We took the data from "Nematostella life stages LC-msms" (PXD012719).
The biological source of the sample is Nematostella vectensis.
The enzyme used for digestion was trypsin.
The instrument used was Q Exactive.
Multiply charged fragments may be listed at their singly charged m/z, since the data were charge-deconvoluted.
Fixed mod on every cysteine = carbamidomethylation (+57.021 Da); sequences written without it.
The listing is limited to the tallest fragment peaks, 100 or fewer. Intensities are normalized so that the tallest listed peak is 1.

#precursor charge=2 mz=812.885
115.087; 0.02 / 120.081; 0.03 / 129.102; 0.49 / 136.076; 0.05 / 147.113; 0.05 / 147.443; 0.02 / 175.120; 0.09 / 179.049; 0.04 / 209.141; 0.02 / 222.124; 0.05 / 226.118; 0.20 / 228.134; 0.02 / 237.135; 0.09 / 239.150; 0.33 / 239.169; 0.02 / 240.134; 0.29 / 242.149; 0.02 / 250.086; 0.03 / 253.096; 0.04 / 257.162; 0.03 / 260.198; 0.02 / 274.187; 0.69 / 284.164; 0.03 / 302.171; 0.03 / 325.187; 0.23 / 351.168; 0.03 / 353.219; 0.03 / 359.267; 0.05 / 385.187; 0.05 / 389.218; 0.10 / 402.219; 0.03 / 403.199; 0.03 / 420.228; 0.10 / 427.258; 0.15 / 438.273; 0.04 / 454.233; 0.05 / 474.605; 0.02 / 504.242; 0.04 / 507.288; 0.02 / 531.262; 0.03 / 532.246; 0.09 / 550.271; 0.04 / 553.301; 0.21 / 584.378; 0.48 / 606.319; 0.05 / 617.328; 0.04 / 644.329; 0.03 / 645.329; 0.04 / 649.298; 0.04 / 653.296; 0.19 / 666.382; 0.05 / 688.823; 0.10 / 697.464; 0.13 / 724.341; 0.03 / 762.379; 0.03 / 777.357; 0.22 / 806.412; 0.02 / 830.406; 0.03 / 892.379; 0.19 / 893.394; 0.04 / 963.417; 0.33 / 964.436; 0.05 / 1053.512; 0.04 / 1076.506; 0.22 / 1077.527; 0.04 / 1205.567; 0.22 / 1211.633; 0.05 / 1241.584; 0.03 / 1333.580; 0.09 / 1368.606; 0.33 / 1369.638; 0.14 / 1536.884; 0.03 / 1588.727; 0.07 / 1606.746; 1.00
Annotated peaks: y1 at 175.120, y2 at 274.187, y3 at 389.218, y4 at 504.242, y5 at 617.328, y6 at 777.357, y7 at 892.379, y8 at 963.417, y9 at 1076.506, y10 at 1205.567, y11 at 1368.606, b2 at 257.162, b3 at 420.228, b2-H2O at 239.150, b2-NH3 at 240.134, b3-H2O at 402.219, b3-NH3 at 403.199, b4-H2O at 531.262, b4-NH3 at 532.246, b5-H2O at 644.329, b5-NH3 at 645.329, b7-H2O at 830.406, b11-H2O at 1333.580, Y immonium at 136.076
Best candidate: QKYELADCLDDVR
Estimated confidence: 0.99
Share of listed intensity explained: 43%
Bonds covered: 11 of 12
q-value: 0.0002
Protein: Dynactin subunit 1 (NEMVEDRAFT_v1g81224, A7RGS4)
Protein's organism: Nematostella vectensis
Observed mass: 1623.755 Da
Order not fixed by the main ion series: Q1-K2